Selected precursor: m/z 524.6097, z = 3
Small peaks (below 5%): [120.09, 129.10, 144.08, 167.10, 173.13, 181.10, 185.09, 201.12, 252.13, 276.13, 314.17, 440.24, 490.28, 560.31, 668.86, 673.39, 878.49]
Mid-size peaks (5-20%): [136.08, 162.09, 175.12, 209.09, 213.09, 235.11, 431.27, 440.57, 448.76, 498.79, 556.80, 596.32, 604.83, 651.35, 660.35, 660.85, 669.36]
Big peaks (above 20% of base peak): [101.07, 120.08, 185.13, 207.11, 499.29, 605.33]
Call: SFQPDTGR[Label:13C(6)15N(4)]IEVFR[Label:13C(6)15N(4)]
Confidence: 99%
Formula: C57[13C]12H106N12[15N]8O21
Precursor mass error: +4.2 ppm
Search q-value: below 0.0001
Observed mass: 1570.807 Da
Labelled peaks:
- 207.11: a2+
- 605.33: y10++
- 499.29: y8++
- 120.08: imm(F)
- 101.07: imm(Q)
- 185.13: y1+
- 660.85: y11-NH3++
- 669.36: y11++
- 235.11: b2+
- 556.80: y9++
- 660.35: y11-H2O++
- 431.27: y3+
- 213.09: internal PD
- 448.76: y7++
- 596.32: y10-H2O++
- 673.39: y5+
- 185.09: internal PD-CO
- 560.31: y4+
- 490.28: y8-H2O++
- 276.13: internal FQ

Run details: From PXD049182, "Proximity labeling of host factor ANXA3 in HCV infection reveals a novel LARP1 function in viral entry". Experimental condition: organism: Homo sapiens; hepatitis C virus; strain: Huh7.5; material: cell lysate streptavidin pull-down; extract: biotinylated proteins, streptavidin enrichment, in-gel trypsin digest. Digestion enzyme: trypsin. The mass spectrometer used was Q Exactive, with HCD as the fragmentation method.